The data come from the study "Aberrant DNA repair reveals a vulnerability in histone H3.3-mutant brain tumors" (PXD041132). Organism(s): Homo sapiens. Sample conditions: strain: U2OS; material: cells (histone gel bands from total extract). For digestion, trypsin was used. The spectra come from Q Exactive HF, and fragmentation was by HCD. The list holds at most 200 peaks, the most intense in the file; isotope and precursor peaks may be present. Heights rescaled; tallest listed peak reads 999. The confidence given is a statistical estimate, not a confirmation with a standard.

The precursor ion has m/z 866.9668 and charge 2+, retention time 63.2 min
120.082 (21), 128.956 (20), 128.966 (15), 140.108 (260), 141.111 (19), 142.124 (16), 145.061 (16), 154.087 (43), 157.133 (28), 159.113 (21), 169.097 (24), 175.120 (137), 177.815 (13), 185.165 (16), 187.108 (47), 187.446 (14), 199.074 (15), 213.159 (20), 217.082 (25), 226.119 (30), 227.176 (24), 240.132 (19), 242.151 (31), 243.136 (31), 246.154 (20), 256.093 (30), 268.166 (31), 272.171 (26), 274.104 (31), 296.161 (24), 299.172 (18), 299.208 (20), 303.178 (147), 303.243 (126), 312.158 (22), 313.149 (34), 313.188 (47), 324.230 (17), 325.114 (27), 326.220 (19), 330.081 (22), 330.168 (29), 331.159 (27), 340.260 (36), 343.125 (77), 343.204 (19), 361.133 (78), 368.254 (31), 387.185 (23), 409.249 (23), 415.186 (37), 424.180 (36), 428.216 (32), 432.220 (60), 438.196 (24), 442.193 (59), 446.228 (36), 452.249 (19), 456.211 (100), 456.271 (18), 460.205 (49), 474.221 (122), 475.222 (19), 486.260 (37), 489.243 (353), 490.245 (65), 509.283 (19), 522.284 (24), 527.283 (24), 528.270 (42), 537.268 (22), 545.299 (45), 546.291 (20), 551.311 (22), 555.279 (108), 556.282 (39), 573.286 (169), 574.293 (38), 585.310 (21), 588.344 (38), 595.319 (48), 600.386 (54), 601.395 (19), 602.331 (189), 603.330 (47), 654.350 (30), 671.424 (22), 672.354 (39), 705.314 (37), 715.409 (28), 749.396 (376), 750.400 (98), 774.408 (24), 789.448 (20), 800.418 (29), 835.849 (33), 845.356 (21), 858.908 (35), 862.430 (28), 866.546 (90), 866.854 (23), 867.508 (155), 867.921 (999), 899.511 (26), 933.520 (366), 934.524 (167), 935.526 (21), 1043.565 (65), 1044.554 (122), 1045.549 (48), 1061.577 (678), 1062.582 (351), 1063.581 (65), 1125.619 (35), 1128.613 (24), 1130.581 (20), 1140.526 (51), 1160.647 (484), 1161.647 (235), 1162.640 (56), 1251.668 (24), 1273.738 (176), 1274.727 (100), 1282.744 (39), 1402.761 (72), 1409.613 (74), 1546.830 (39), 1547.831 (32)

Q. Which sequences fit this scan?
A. VSGSELVQK[Propionyl]FIGEGAR
Confidence: 0.90

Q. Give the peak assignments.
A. imm(F) at 120.082; int. SG at 145.061; a2 at 159.113; b2-H2O at 169.097; y1 at 175.120; int. LV-CO at 185.165; b2 at 187.108; int. SE-H2O at 199.074; int. LV at 213.159; int. SE at 217.082; b3-H2O at 226.119; int. EL at 243.136; y2 at 246.154; int. GSE-H2O at 256.093; int. GSE at 274.104; y3 at 303.178; int. SEL-H2O at 312.158; b4-H2O at 313.149; int. QK[Propionyl] at 313.188; int. SEL at 330.168; b4 at 331.159; int. GSEL at 387.185; y4 at 432.220; b5-H2O at 442.193; b5 at 460.205; y5 at 489.243; y5 iso1 at 490.245; y9-H2O 2+ at 522.284; a6 at 545.299; b6-H2O at 555.279; b6-H2O iso1 at 556.282; b6 at 573.286; b6 iso1 at 574.293; y6 at 602.331; y6 iso1 at 603.330; b7-H2O at 654.350; b7 at 672.354; y7 at 749.396; y7 iso1 at 750.400; b8 at 800.418; y8 at 933.520; y8 iso1 at 934.524; y8 iso2 at 935.526; y9-H2O at 1043.565; y9-NH3 at 1044.554; y9-NH3 iso1 at 1045.549; y9 at 1061.577; y9 iso1 at 1062.582; y9 iso2 at 1063.581; y10 at 1160.647; y10 iso1 at 1161.647; y10 iso2 at 1162.640; y11 at 1273.738; y12 at 1402.761; y14 at 1546.830; y14 iso1 at 1547.831

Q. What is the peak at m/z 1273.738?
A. m/z: 1273.738 | Ion: y11 | Description: the last 11 residues (LVQKFIGEGAR), charge 1+

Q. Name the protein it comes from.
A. 26S proteasome regulatory subunit 8 (PSMC5, P62195), residues 214 to 229.